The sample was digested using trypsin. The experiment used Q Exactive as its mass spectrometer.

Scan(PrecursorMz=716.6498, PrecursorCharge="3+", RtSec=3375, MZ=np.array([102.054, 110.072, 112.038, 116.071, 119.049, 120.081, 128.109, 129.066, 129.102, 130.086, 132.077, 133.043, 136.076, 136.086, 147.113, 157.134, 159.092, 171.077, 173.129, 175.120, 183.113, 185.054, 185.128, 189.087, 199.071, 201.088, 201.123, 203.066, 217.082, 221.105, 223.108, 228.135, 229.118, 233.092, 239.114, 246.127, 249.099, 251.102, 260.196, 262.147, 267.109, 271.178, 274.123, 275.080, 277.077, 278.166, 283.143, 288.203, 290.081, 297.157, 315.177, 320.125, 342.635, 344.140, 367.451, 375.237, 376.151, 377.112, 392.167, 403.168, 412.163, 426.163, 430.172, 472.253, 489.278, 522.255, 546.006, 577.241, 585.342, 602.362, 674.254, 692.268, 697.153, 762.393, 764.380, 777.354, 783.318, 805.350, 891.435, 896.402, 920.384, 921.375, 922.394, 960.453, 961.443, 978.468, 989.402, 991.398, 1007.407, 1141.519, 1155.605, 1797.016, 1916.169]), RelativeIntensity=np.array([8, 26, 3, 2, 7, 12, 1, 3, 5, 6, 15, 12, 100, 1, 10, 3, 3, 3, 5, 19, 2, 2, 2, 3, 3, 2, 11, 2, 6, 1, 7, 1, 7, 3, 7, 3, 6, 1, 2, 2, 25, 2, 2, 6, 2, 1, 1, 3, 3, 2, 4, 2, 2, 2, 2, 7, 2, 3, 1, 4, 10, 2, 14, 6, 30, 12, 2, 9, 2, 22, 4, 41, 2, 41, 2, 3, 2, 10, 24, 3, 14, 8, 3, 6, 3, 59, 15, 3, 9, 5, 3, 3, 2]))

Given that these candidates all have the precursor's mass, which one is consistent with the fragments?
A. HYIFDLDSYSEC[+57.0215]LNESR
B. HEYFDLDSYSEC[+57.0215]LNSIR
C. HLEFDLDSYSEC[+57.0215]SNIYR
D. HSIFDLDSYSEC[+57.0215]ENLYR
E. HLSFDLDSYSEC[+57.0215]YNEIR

Result: B, HEYFDLDSYSEC[+57.0215]LNSIR. Match counts for b and y ions: 2 for A, 15 for B, 1 for C, 1 for D and 2 for E.

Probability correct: 99%
Peaks accounted for: 102.054 is Imm-E, 110.072 is Imm-H, 120.081 is Imm-F, 133.043 is Imm-C(cam), 136.076 is Imm-Y, 173.129 is int SI-CO, 175.120 is y1+, 183.113 is int SI-H2O, 185.054 is int DS-H2O, 189.087 is int SE-CO, 199.071 is int SE-H2O, 201.123 is int SI, 203.066 is int DS, 217.082 is int SE, 223.108 is int SY-CO, 228.135 is int LN, 229.118 is int DL, 233.092 is int SY-H2O, 239.114 is a2+, 246.127 is int C[+57.0215]L-CO, 249.099 is b2-H2O+, 251.102 is int SY, 267.109 is b2+, 271.178 is y2-NH3+, 274.123 is int C[+57.0215]L, 288.203 is y2+, 290.081 is int EC[+57.0215], 375.237 is y3+, 377.112 is int SEC[+57.0215], 412.163 is b3-H2O+, 426.163 is int YFD, 430.172 is b3+, 472.253 is y4-NH3+, 489.278 is y4+, 577.241 is b4+, 585.342 is y5-NH3+, 602.362 is y5+, 674.254 is b5-H2O+, 692.268 is b5+, 762.393 is y6+, 777.354 is y13-H2O++, 805.350 is b6+, 891.435 is y7+, 920.384 is b7+, 960.453 is y8-H2O+, 961.443 is y8-NH3+, 978.468 is y8+, 989.402 is b8-H2O+, 1007.407 is b8+